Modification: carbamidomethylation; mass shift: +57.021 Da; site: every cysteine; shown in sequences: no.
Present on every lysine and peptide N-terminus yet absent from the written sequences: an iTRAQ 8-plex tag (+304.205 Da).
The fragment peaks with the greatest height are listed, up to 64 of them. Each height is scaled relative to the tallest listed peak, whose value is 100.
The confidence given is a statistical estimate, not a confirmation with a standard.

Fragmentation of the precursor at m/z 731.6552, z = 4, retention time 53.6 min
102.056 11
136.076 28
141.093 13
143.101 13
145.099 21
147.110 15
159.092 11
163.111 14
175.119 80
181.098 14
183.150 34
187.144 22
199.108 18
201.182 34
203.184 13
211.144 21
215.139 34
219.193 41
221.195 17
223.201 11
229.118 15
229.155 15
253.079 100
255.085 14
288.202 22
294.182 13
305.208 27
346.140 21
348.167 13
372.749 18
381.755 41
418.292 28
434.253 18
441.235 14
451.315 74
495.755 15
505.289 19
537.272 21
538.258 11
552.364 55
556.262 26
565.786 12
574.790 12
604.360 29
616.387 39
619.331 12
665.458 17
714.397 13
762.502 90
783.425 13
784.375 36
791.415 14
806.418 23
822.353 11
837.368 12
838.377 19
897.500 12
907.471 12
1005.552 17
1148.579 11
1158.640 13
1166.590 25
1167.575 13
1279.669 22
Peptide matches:
* EAVSDTTTGLPTLEDLDVPLTK (99%)
PTMs: only the fixed ones; Molecular formula: C114[13C]14H215N29[15N]2O45; Monoisotopic mass: 2922.5899 Da; Mass error: +0.6 ppm; Share of listed intensity explained: 33%; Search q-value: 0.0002; Source protein: NADH dehydrogenase [ubiquinone] 1 alpha subcomplex subunit 9, mitochondrial (C7M84_011273, A0A3R7NYM0); Location: 340-361; Taxon: Penaeus vannamei
Explained peaks:
451.315 → y1+
552.364 → y2+
665.458 → y3+
762.502 → y4+
381.755 → y4++
434.253 → b1+
505.289 → b2+
604.360 → b3+
806.418 → b5+
907.471 → b6+
1166.590 → b9+
1279.669 → b10+
372.749 → y4-H2O++
1148.579 → b9-H2O+
441.235 → internal PTLE
556.262 → internal PTLED
102.056 → imm. E

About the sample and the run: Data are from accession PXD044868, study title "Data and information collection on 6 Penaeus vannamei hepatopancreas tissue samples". The biological source of the sample is Penaeus vannamei. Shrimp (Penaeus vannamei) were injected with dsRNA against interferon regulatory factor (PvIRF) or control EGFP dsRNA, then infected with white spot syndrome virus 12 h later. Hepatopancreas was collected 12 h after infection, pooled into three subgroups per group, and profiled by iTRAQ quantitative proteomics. Conditions of this sample: material: hepatopancreas; treatment: white spot syndrome virus infection; time: 12 h post infection. The proteins had been digested by trypsin. The peptides were measured on Q Exactive HF.